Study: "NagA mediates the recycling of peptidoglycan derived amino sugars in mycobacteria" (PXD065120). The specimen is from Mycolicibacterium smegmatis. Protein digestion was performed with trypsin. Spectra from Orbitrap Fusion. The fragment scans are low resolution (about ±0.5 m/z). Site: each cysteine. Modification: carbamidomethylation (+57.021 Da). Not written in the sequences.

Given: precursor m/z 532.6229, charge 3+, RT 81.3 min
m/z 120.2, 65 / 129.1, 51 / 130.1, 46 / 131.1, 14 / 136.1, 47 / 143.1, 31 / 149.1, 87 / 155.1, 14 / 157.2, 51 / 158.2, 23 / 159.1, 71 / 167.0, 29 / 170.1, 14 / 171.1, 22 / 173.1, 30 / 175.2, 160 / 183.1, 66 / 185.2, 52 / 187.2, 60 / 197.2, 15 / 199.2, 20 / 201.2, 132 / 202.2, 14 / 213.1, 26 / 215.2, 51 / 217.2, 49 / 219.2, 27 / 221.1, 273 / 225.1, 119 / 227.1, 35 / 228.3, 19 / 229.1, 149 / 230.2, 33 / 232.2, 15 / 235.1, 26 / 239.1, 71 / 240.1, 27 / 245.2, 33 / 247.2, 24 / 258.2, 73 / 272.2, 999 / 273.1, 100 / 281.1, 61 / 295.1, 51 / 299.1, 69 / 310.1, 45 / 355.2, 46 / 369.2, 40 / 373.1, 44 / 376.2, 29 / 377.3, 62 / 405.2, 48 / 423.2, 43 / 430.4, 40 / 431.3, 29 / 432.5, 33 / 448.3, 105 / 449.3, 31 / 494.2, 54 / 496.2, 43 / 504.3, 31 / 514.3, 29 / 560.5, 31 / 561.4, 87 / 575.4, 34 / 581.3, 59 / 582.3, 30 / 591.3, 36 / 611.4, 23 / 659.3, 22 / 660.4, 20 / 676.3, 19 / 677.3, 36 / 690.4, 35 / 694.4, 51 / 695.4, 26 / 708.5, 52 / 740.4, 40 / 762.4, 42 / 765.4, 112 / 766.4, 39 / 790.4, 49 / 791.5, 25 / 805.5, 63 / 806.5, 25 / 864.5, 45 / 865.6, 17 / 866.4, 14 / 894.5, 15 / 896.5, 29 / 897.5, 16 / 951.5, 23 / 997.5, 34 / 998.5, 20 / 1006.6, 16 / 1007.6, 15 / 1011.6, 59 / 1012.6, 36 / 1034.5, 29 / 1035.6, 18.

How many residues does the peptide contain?
The peptide has 15 residues.

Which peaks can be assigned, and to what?
175.2 -> y1 +R, 272.2 -> y2 +P, 581.3 -> y5 +GHD, 694.4 -> y6 +I, 765.4 -> y7 +A, 864.5 -> y8 +V, 1011.6 -> y9 +F, 229.1 -> b2 +LD, 157.2 -> y1-H2O, 369.2 -> y3-H2O, 201.2 -> a2, 582.3 -> y5 M+1, 695.4 -> y6 M+1, 766.4 -> y7 M+1, 865.6 -> y8 M+1, 1012.6 -> y9 M+1

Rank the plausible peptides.
LDVTGVFVAIGHDPR, 99%

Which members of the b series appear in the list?
b2.

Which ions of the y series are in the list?
y1, y2, y5, y6, y7, y8 and y9.

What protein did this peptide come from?
Thioredoxin reductase (trxB, I7FW12), residues 231 to 245.